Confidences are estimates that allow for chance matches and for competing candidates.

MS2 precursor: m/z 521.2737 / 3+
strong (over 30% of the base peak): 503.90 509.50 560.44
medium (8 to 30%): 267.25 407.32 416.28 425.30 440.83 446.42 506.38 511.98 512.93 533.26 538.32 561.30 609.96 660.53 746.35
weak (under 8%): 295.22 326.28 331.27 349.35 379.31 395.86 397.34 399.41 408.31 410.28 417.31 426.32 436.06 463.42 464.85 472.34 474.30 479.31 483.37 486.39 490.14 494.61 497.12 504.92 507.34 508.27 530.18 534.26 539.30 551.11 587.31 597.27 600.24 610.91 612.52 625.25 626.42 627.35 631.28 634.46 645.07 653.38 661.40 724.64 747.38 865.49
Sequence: ELTVLDTEKPSSSR
How sure: firm
Modifications: none | Chemical formula: C65H112N18O26 | Theoretical neutral mass: 1560.7995 Da | Precursor mass error: -0.2 ppm | Matched intensity: 57% | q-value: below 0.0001
Fragment assignments: 560.44 is y10^2; 503.90 is y9^2; 425.30 is b4-H2O; 660.53 is y12^2; 609.96 is y11^2; 440.83 is y12^3; 267.25 is y5^2; 538.32 is b5-H2O; 506.38 is b9-H2O^2; 446.42 is y8^2; 407.32 is y11^3; 533.26 is y5; 426.32 is b4-H2O+i; 539.30 is b5-H2O+i; 534.26 is y5+i; 653.38 is b6-H2O

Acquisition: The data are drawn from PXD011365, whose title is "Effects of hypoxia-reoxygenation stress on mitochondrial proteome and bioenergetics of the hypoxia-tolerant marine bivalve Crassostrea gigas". The sample is from Magallana gigas. Experimental condition: material: gill mitochondria; extract: phosphoprotein-enriched mitochondrial proteins. The protein sample was treated with trypsin for digestion. Fragment masses are of low resolution, good to about 0.5 m/z.